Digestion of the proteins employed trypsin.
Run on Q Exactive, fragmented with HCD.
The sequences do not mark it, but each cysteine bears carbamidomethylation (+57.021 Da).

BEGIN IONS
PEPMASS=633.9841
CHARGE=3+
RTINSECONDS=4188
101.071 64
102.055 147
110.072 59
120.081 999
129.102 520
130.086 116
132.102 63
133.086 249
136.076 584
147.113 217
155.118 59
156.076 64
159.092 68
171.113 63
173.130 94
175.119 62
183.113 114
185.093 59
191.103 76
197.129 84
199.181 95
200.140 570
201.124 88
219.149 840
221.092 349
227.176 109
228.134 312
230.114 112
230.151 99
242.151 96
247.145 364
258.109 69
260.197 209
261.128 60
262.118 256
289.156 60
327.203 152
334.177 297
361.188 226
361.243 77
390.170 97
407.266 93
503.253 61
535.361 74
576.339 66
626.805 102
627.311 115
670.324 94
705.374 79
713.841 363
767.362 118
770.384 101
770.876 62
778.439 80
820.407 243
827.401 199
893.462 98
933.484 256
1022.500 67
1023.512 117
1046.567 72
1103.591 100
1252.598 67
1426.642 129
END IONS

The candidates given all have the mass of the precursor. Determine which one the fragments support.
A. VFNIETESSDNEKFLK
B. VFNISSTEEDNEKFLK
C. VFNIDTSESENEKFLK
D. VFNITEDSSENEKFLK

B
Matched b and y ions per candidate: 12 for A, 15 for B, 11 for C and 11 for D.

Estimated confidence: 99%
Explained peaks:
* 147.113 = y_1
* 260.197 = y_2
* 407.266 = y_3
* 535.361 = y_4
* 778.439 = y_6
* 893.462 = y_7
* 1022.500 = y_8
* 1252.598 = y_10
* 626.805 = y_10++
* 670.324 = y_11++
* 713.841 = y_12++
* 770.384 = y_13++
* 827.401 = y_14++
* 247.145 = b_2
* 361.188 = b_3
* 129.102 = y_1-H2O
* 130.086 = y_1-NH3
* 503.253 = y_8-NH3++
* 219.149 = a_2
* 173.130 = internal-IS-CO
* 183.113 = internal-IS-H2O
* 200.140 = internal-NI-CO
* 201.124 = internal-IS
* 228.134 = internal-NI
* 262.118 = internal-FN
* 102.055 = imm. E
* 120.081 = imm. F
* 627.311 = y_10++ isotope